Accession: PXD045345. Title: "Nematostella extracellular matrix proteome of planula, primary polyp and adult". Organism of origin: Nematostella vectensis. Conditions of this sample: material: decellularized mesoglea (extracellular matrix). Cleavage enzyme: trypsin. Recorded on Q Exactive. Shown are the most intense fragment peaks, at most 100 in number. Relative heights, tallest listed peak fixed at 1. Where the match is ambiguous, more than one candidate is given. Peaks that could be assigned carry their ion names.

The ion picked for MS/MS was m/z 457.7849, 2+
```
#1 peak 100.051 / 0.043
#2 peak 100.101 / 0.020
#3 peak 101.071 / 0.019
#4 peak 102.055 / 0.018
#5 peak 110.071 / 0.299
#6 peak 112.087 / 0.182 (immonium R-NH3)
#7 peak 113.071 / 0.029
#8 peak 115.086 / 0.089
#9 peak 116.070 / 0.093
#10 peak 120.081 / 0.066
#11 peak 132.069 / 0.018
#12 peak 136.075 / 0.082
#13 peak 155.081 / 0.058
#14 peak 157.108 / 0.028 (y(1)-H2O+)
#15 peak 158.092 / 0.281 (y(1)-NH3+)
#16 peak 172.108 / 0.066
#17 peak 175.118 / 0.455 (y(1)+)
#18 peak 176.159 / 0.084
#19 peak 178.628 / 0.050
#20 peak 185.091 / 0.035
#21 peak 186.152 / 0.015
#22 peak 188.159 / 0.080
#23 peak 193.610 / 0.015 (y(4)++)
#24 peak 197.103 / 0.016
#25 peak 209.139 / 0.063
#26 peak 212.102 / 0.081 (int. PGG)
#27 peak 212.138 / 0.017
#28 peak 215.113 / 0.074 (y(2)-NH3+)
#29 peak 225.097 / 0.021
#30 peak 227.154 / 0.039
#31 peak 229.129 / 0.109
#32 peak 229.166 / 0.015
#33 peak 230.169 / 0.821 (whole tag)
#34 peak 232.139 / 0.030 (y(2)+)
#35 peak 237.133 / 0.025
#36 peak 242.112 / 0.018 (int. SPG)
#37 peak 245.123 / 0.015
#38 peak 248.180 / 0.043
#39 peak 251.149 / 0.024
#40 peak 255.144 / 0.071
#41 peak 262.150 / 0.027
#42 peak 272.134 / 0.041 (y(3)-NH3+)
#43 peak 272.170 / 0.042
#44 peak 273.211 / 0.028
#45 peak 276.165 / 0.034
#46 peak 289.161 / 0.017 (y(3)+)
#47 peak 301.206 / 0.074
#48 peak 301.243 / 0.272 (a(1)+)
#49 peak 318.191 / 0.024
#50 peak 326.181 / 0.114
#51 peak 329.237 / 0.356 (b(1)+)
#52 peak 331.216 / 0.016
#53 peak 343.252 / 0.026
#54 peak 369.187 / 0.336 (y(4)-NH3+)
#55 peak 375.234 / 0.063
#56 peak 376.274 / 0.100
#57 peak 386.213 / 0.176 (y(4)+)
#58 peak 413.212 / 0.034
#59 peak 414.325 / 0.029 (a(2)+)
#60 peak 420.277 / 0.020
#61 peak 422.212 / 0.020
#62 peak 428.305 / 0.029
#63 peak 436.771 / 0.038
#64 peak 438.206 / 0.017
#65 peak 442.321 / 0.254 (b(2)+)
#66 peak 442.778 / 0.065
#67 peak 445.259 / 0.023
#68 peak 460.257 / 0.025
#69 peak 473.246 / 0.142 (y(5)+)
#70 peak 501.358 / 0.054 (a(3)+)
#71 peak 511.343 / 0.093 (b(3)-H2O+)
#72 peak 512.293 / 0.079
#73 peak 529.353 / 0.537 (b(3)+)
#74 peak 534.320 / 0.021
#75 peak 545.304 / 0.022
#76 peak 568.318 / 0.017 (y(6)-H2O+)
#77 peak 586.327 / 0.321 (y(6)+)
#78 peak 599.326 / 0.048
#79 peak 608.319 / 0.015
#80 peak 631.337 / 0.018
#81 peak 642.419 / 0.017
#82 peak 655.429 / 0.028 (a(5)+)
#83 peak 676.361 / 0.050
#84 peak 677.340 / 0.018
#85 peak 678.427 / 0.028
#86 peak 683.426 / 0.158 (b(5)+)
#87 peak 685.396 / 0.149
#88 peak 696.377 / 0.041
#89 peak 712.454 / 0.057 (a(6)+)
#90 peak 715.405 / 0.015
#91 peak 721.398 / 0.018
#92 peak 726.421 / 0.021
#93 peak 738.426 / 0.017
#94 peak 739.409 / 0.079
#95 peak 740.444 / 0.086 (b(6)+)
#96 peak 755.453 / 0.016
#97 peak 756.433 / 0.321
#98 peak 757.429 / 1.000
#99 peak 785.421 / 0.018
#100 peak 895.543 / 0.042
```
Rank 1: (tmt)-VLSPGGR
Chance of being right: 0.99
Runners-up: n/a
Molecular formula: C37[13C]4H72N11[15N]O11; Precursor mass error: +0.5 ppm; Share of listed intensity explained: 52%; Bonds covered: 6 of 6; Measured neutral mass: 913.555 Da; Residues whose order the peaks leave open: none